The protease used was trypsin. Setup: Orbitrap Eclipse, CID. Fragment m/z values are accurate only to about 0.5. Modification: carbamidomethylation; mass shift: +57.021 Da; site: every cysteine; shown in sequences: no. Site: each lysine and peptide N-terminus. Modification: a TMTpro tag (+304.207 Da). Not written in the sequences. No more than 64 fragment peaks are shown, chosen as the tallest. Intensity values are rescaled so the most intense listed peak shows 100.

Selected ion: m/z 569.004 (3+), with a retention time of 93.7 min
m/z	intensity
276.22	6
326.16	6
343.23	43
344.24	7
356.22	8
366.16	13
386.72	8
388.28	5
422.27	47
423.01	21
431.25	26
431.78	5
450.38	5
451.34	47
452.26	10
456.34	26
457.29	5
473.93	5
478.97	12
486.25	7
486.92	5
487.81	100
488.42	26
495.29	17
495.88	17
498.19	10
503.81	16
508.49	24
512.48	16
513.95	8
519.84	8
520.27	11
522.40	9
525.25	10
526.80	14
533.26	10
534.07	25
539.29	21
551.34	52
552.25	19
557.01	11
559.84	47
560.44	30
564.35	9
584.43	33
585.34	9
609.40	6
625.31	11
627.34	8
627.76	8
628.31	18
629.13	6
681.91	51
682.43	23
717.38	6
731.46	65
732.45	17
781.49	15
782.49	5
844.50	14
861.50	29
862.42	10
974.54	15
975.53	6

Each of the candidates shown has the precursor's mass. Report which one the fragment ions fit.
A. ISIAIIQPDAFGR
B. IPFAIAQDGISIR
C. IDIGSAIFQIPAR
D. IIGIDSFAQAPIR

C

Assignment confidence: confident
Ion assignments:
343.23: y3
456.34: y4
584.43: y5
731.46: y6
366.16: y6²⁺
844.50: y7
423.01: y7²⁺
533.26: b2
861.50: b6
431.25: b6²⁺
974.54: b7
487.81: b7²⁺
625.31: b9²⁺
681.91: b10²⁺
326.16: y3-NH3
478.97: b7-H2O²⁺
457.29: y4 iso1
585.34: y5 iso1
732.45: y6 iso1
862.42: b6 iso1
975.53: b7 iso1